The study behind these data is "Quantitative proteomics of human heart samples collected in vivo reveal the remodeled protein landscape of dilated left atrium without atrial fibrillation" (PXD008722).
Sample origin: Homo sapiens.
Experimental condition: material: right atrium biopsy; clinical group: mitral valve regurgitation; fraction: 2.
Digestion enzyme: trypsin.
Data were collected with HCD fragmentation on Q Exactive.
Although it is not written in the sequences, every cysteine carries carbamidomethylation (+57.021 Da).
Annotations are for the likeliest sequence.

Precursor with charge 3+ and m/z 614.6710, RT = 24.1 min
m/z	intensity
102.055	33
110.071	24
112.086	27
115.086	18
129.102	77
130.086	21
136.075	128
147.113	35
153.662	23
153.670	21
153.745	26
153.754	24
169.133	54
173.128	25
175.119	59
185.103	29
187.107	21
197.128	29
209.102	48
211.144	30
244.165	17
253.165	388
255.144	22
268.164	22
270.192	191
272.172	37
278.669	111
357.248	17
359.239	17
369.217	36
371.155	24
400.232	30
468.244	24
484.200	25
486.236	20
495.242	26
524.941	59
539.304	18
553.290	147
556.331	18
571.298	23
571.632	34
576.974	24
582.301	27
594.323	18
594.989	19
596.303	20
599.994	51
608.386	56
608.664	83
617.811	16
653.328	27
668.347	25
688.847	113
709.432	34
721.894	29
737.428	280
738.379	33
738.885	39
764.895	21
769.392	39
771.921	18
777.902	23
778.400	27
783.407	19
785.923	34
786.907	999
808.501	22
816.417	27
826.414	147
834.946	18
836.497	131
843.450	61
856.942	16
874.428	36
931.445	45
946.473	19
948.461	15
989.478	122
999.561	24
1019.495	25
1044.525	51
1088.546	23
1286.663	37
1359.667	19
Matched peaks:
| m/z | ion |
|---|---|
| 175.119 | y1 |
| 272.172 | y2 |
| 400.232 | y3 |
| 556.331 | y4 |
| 278.669 | y4(2+) |
| 843.450 | y7 |
| 553.290 | y9(2+) |
| 617.811 | y10(2+) |
| 653.328 | y11(2+) |
| 688.847 | y12(2+) |
| 738.379 | y13(2+) |
| 786.907 | y14(2+) |
| 524.941 | y14(3+) |
| 576.974 | y15(3+) |
| 270.192 | b2 |
| 608.386 | b6 |
| 737.428 | b7 |
| 369.217 | b7(2+) |
| 836.497 | b8 |
| 999.561 | b9 |
| 1286.663 | b12 |
| 721.894 | b13(2+) |
| 785.923 | b14(2+) |
| 255.144 | y2-17 |
| 539.304 | y4-17 |
| 668.347 | y5-17 |
| 769.392 | y6-17 |
| 826.414 | y7-17 |
| 989.478 | y8-17 |
| 495.242 | y8-17(2+) |
| 1088.546 | y9-17 |
| 1359.667 | y12-17 |
| 777.902 | y14-18(2+) |
| 778.400 | y14-17(2+) |
| 253.165 | b2-17 |
| 709.432 | a7 |
| 808.501 | a8 |
| 608.664 | p-18(3+) |
| 169.133 | internal PV-28 |
| 197.128 | internal PV |
| 268.164 | internal PVA |
| 468.244 | internal PVAAE |
| 102.055 | E immonium |
| 112.086 | R-17 immonium |
| 136.075 | Y immonium |
| 738.885 | y13(2+) M+1 |
First choice: LRPVAAEVYGTERQPR
Confidence: secure, 99%
Source protein: Lactotransferrin (LTF, P02788)
Protein positions: 93-108
Observed mass: 1840.991 Da
Order not fixed by the main ion series: G10-E12